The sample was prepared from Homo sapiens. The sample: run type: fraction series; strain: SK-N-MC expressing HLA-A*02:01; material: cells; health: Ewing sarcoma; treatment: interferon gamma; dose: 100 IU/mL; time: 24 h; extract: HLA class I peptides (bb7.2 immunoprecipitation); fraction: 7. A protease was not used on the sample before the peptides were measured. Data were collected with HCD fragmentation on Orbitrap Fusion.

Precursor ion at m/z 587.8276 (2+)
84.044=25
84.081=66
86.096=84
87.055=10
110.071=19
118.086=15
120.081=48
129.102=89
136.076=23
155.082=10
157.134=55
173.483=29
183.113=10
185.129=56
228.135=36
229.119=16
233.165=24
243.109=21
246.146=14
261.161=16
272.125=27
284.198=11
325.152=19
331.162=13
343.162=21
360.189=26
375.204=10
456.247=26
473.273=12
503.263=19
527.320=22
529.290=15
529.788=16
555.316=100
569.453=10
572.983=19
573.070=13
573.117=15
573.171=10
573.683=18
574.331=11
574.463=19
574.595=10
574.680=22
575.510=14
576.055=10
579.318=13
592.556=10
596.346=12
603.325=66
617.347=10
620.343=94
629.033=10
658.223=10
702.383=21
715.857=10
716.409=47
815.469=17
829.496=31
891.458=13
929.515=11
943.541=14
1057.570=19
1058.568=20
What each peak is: b6 (555.316), y5 (620.343), Imm-L/I (86.096), b2 (185.129), a2 (157.134), Imm-F (120.081), y2-H2O (228.135), internal VDG (272.125), y3 (360.189), b5 (456.247), Imm-Q-NH3 (84.044), internal FL-CO (233.165), a6 (527.320), b7 (702.383), internal NQ (243.109), y3-NH3 (343.162), b10 M+1 (1058.568), b10 (1057.570), internal FLNQ (503.263), b8 (815.469), internal FL (261.161), y2-NH3 (229.119), y1 (118.086), y2 (246.146), precursor-NH3(2+) (579.318), y8 (891.458), y4 (473.273), b3 (284.198), b9 (929.515), Imm-N (87.055), internal FLN (375.204)
Call: ALVDGVFLNQV
Assignment confidence: 99%
Formula: C54H87N13O16; Calculated monoisotopic mass: 1173.6394 Da; Mass error: +1.1 ppm; Intensity explained: 56%; Source protein: Girdin (CCDC88A, Q3V6T2); Residues: 41-51; Observed mass: 1173.641 Da